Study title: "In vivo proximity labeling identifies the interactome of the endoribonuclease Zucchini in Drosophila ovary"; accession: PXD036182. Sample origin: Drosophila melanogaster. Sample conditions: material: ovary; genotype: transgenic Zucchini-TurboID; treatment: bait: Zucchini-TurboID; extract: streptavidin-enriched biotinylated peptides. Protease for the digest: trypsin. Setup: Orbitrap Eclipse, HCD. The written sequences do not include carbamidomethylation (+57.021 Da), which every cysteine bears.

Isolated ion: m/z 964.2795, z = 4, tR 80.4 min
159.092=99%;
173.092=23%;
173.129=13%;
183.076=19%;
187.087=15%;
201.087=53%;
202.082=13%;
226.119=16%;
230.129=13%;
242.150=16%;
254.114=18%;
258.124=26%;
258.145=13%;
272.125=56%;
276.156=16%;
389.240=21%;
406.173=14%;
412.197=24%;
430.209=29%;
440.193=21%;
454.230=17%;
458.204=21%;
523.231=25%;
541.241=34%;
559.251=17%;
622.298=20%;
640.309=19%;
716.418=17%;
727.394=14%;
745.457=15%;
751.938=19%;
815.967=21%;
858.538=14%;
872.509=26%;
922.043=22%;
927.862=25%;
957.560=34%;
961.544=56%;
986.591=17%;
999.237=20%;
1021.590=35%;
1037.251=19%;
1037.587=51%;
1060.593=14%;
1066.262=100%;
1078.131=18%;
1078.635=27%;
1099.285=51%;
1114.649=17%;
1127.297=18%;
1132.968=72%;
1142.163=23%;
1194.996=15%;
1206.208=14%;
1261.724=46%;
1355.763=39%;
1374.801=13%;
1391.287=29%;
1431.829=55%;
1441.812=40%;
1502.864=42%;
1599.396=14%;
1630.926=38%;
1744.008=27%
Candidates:
1) EAAWTVSNITAGNQKQIQAVIQAGIFQQLRTVLEK - 0.99
Theoretical neutral mass: 3853.0850 Da; Mass error: +1.0 ppm; Bond coverage: 28 of 34; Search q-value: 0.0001; Source protein: Importin subunit alpha (Pen, P52295); Location: 343-377
Peak identities: 159.092: Imm-W, 173.092: a2, 183.076: b2-H2O, 201.087: b2, 202.082: internal SN, 230.129: internal AW-CO, 242.150: internal QI, 254.114: b3-H2O, 258.124: internal AW, 258.145: y2-H2O, 272.125: b3, 276.156: y2, 389.240: y3, 430.209: a4, 440.193: b4-H2O, 458.204: b4, 541.241: b5-H2O, 559.251: b5, 640.309: b6-H2O, 716.418: y12^2+, 745.457: y6, 751.938: y13^2+, 815.967: y14^2+, 858.538: y7, 872.509: y15^2+, 922.043: y16^2+, 927.862: y25^3+, 957.560: y17^2+, 961.544: y26^3+, 986.591: y8, 999.237: y27^3+, 1021.590: y18^2+, 1037.251: y28^3+, 1037.587: y28^3+ isotope, 1066.262: y29^3+, 1078.131: y19^2+, 1078.635: y19^2+ isotope, 1099.285: y30^3+, 1114.649: y9, 1132.968: y31^3+, 1142.163: y20^2+, 1194.996: y32^3+, 1206.208: y21^2+, 1261.724: y10, 1355.763: y24^2+, 1374.801: y11, 1391.287: y25^2+, 1431.829: y12, 1441.812: y26^2+, 1502.864: y13, 1630.926: y14, 1744.008: y15